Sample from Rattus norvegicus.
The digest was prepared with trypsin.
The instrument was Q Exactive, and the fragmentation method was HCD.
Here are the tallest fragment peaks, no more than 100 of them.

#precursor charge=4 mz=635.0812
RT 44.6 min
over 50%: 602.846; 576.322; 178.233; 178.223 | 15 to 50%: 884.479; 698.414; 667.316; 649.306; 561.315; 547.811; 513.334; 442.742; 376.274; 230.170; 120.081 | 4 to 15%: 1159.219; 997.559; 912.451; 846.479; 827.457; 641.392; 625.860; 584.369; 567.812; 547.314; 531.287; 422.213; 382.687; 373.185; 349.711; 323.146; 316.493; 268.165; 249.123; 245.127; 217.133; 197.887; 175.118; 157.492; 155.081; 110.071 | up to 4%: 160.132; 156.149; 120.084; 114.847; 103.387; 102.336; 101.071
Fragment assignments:
mz,ion
101.071,Q immonium
110.071,H immonium
120.081,F immonium
155.081,GP internal
217.133,PF-28 internal
230.170,tag ion
245.127,PF internal
249.123,FT internal
268.165,GPL internal
323.146,b_3
349.711,y_5^2+
373.185,PFQ internal
376.274,y_1
382.687,b_8^2+
422.213,b_4
442.742,y_7^2+
513.334,y_2
547.811,y_9^2+
567.812,y_10-17^2+
576.322,y_10^2+
584.369,y_3
625.860,y_11^2+
641.392,y_4
649.306,b_7-18
667.316,b_7
698.414,y_5
827.457,y_6
884.479,y_7
997.559,y_8
Proposed peptide: GQHVTGSPFQFTVGPLGEGGAHK[TMT6plex]
Probability: 99%
Alternatives: none in contention
Elemental formula: C111[13C]4H174N31[15N]O33
Mass error: -2.7 ppm
Matched intensity: 56%
Bonds covered: 15 of 22
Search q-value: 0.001
Taxon: Rattus norvegicus
Order not shown by the fragments: G1-H3, T5-S7, F9-T12